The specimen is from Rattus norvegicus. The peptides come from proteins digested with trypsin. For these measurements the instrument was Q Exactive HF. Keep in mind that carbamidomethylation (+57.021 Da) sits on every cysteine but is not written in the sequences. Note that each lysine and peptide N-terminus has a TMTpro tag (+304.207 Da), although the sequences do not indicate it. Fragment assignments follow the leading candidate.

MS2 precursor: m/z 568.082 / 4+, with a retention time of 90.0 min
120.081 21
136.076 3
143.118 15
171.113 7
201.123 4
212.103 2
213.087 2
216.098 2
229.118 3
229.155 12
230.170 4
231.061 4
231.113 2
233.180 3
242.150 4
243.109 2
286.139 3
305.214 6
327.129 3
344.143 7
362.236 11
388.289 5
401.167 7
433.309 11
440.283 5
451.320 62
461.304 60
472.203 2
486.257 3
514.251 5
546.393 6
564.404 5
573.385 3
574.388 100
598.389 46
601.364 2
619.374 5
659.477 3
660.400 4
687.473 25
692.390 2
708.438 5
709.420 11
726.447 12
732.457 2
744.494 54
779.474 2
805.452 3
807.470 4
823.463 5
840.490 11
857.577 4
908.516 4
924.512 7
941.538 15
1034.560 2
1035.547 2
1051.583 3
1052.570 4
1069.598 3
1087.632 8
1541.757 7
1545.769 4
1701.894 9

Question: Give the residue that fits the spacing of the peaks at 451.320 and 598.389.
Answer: Here the gap is 147.069, a match for phenylalanine (F) with its residue mass of 147.068.

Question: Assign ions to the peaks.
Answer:
  451.320 y1
  598.389 y2
  726.447 y3
  840.490 y4
  941.538 y5
  1069.598 y6
  362.236 b1
  461.304 b2
  574.388 b3
  687.473 b4
  744.494 b5
  857.577 b6
  1087.632 b8
  708.438 y3-H2O
  709.420 y3-NH3
  823.463 y4-NH3
  924.512 y5-NH3
  1051.583 y6-H2O
  1052.570 y6-NH3
  433.309 a2
  546.393 a3
  659.477 a4
  143.118 int LG-CO
  171.113 int LG
  201.123 int ID-CO
  216.098 int TN
  229.118 int ID
  231.061 int DD
  242.150 int LQ
  243.109 int NQ
  286.139 int GID
  344.143 int IDD
  401.167 int GIDD
  472.203 int DDLQ
  120.081 imm(F)
  305.214 cleaved tag

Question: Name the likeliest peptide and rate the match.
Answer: {"GVLLGIDDLQTNQFK": 0.99}

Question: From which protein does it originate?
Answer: IQ motif containing GTPase activating protein 2 (Iqgap2, A0A8I6AM38), residues 1490 to 1504.

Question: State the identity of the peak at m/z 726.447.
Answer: m/z 726.447 represents y3, namely the last 3 residues (QFK), charge 1+.